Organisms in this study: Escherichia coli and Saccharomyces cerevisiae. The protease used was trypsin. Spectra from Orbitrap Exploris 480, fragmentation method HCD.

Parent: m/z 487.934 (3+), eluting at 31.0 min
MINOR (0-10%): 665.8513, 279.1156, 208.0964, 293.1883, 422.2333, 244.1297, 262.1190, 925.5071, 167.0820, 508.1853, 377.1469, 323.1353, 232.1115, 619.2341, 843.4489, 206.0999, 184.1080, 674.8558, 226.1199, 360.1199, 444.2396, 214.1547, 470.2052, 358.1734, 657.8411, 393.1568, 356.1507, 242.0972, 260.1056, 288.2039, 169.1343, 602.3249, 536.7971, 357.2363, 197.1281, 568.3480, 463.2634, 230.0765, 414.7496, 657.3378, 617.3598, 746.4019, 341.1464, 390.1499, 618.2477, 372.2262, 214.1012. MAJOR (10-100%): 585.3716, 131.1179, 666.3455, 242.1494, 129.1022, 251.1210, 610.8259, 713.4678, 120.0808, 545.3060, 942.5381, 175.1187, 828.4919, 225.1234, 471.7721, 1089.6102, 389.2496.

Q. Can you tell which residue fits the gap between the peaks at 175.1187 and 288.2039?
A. The gap amounts to 113.0852; the matching residue is leucine or isoleucine (L/I) at residue mass 113.0841.

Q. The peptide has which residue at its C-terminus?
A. Arginine, written R.

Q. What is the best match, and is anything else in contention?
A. LQMFNDKPVTLR (99%)

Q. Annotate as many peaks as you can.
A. 120.0808 [imm F], 169.1343 [int. PV-CO], 175.1187 [y1], 197.1281 [int. PV], 214.1547 [a2], 225.1234 [b2-NH3], 230.0765 [int. ND], 232.1115 [int. QM-CO], 242.1494 [b2], 244.1297 [int. DK], 251.1210 [int. MF-CO], 260.1056 [int. QM], 262.1190 [int. FN], 279.1156 [int. MF], 288.2039 [y2], 293.1883 [y5++], 357.2363 [y6++], 358.1734 [int. NDK], 372.2262 [y3-NH3], 377.1469 [int. FND], 389.2496 [y3], 393.1568 [int. MFN], 414.7496 [y7++], 463.2634 [y8-NH3++], 471.7721 [y8++], 508.1853 [int. MFND], 536.7971 [y9-NH3++], 545.3060 [y9++], 568.3480 [y5-NH3], 585.3716 [y5], 610.8259 [y10++], 665.8513 [y11-H2O++], 666.3455 [y11-NH3++], 674.8558 [y11++], 713.4678 [y6], 828.4919 [y7], 925.5071 [y8-NH3], 942.5381 [y8], 1089.6102 [y9]

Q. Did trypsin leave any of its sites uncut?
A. No, none.

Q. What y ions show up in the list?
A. y1, y2, y3, y5, y6, y7, y8, y9, y10 and y11.